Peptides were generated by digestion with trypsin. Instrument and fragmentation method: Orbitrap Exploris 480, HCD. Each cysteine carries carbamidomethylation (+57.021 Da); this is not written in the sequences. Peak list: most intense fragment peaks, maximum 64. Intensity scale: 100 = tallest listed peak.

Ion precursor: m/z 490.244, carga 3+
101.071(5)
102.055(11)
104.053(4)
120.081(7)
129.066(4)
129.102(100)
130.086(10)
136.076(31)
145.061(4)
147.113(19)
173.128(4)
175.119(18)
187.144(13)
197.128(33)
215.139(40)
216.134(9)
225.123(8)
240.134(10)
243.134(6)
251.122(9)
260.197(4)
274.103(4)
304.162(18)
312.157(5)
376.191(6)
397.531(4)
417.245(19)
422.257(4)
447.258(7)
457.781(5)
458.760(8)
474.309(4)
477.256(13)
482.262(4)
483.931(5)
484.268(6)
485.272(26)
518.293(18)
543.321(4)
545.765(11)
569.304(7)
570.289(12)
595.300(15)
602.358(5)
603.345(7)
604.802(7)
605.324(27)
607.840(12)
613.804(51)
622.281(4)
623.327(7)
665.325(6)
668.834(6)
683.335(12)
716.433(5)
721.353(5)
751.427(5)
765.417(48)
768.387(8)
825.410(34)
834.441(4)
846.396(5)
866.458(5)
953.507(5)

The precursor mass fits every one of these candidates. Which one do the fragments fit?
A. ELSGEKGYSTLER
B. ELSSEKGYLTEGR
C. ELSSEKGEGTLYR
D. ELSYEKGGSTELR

Choice A (ELSGEKGYSTLER). How many b and y ions does each candidate match? 12 for A, 4 for B, 4 for C and 8 for D.

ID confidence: 90%
Matched peaks: {"a1": 102.055, "imm. Y": 136.076, "SG internal": 145.061, "y1": 175.119, "a2": 215.139, "b2-H2O": 225.123, "b2": 243.134, "SGE internal": 274.103, "y2": 304.162, "b3-H2O": 312.157, "y3": 417.245, "y8^2": 477.256, "y4": 518.293, "y10^2": 570.289, "y11-H2O^2": 604.802, "y5": 605.324, "y11^2": 613.804, "b7-H2O": 683.335, "y6": 768.387, "y7": 825.410, "b8-H2O": 846.396, "y8": 953.507}